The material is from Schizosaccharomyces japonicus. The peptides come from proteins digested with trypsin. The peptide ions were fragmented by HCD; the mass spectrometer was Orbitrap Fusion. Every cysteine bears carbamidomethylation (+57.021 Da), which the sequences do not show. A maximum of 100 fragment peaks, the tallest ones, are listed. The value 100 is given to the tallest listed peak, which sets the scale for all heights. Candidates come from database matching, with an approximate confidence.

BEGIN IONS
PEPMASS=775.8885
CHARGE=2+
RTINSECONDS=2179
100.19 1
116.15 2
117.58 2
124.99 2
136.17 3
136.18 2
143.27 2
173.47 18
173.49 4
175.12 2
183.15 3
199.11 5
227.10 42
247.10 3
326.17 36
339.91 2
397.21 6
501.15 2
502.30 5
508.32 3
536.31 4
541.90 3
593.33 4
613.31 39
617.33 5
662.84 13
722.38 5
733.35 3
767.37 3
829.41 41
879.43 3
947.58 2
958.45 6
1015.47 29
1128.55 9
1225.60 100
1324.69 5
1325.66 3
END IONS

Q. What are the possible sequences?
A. PEVPLGEPDDEVVR - 99%

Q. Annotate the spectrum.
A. 175.12 (y1); 199.11 (a2); 227.10 (b2); 326.17 (b3); 397.21 (int. PLGE); 502.30 (y4); 508.32 (a5); 536.31 (b5); 593.33 (b6); 613.31 (y11++); 617.33 (y5); 662.84 (y12++); 722.38 (b7); 767.37 (p-NH3++); 829.41 (y7); 958.45 (y8); 1015.47 (y9); 1128.55 (y10); 1225.60 (y11); 1324.69 (y12)

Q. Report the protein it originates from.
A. Nucleosome assembly protein Nap2 (nap2, B6JX16), residues 151 to 164.

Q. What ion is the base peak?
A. m/z 1225.60: y11, the last 11 residues (PLGEPDDEVVR), charge 1+.

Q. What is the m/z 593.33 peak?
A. The ion observed at m/z 593.33 is b6. It represents the first 6 residues (PEVPLG), charge 1+.